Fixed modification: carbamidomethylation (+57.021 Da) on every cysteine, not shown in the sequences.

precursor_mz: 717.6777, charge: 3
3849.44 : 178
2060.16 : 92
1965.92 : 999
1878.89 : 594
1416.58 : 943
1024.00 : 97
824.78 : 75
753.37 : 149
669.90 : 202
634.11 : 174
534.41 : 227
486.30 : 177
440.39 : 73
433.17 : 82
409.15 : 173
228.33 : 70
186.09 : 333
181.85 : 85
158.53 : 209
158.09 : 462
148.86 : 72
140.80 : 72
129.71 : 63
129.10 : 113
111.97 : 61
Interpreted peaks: 486.30: y(4) | 753.37: y(14)(2+) | 1878.89: y(18) | 1965.92: y(19) | 186.09: b(2) | 158.09: a(2)
Top candidate: NASSSQASTSTKSPSEDPLTR
ID confidence: toss-up, 60%
Other candidates: none of these [toss-up, 40%]

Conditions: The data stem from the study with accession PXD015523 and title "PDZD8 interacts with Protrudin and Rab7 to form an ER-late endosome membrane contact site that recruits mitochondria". Species: Homo sapiens. Protein cleavage by trypsin. For these measurements the instrument was Q Exactive Plus. Fragment m/z values are singly charged equivalents where a charge could be assigned, and as recorded otherwise.